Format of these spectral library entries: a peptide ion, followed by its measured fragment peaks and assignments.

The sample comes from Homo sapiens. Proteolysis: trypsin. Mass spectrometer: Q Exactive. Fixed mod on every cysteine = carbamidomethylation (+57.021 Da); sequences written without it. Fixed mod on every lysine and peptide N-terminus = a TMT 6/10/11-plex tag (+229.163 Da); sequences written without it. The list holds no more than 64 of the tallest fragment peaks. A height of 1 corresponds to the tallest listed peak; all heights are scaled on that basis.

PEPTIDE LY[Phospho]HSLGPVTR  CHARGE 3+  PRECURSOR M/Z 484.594
110.072[0.019] H immonium
169.134[0.012]
173.128[0.021]
175.119[0.042] y1
214.411[0.013]
216.042[0.010] Y(ph) immonium
236.647[0.017] y4++
259.140[0.023] y2-NH3
276.166[0.022] y2
340.183[0.017]
348.180[0.555]
362.178[0.372] b3++
375.235[0.032] y3
382.691[0.066]
391.696[0.204]
396.688[0.318] b4-H2O++
405.693[0.389] b4++
439.233[0.138]
448.238[0.082]
453.230[0.067] b5-H2O++
462.234[0.061] b5++
472.288[0.281] y4
478.590[0.363] precursor-H2O+++
490.746[0.162] b6++
512.283[0.040] y5-NH3
529.309[1.000] y5
586.289[0.130] b2
642.393[0.478] y6
711.413[0.102] y7-H2O
723.348[0.128] b3
729.425[0.459] y7
Reliability: near certain, 99%

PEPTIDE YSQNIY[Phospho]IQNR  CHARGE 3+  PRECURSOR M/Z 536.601
175.119[0.026] y1
200.140[0.011]
216.042[0.095] Y(ph) immonium
262.151[0.016]
272.136[0.015] y2-NH3
289.162[0.041] y2
294.145[0.014]
303.075[0.011]
329.126[0.028] int IY[Phospho]-CO
331.069[0.022]
344.172[0.011]
353.176[0.012]
357.121[0.020] int IY[Phospho]
361.690[0.016]
378.203[0.023]
393.239[0.051] b1
395.721[0.016]
405.155[0.013]
417.221[0.147] y3
422.182[0.069]
433.168[0.021]
443.713[0.032] y6++
462.261[0.013] b2-H2O
480.270[0.122] b2
497.297[0.049]
530.305[0.341] y4
580.334[0.028] a3
599.339[0.032]
608.329[0.330] b3
627.335[0.434]
705.346[0.051] b4-NH3
722.372[0.709] b4
726.404[0.090]
773.335[1.000] y5
778.296[0.239]
783.318[0.069]
835.455[0.098] b5
865.329[0.438]
886.417[0.093] y6
964.394[0.095]
1061.460[0.077] b6-NH3
Reliability: near certain, 99%

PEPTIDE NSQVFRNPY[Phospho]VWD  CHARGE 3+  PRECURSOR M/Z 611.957
134.045[0.028] y1
159.092[0.160] W immonium
170.060[0.011]
187.087[0.041]
285.087[0.010]
301.440[0.014]
303.097[0.210]
320.124[0.089] y2
341.090[0.020] int PY[Phospho]
412.163[0.030]
481.276[0.070] b6++
524.301[0.048]
538.297[0.329] b7++
559.307[0.074] b3
567.611[0.053]
586.823[0.131] b8++
694.341[0.197]
703.892[0.049]
708.338[1.000] b9++
717.889[0.042]
743.875[0.680]
757.872[0.812] b10++
836.914[0.125]
850.912[0.174] b11++
1075.587[0.144] b7
Reliability: near certain, 99%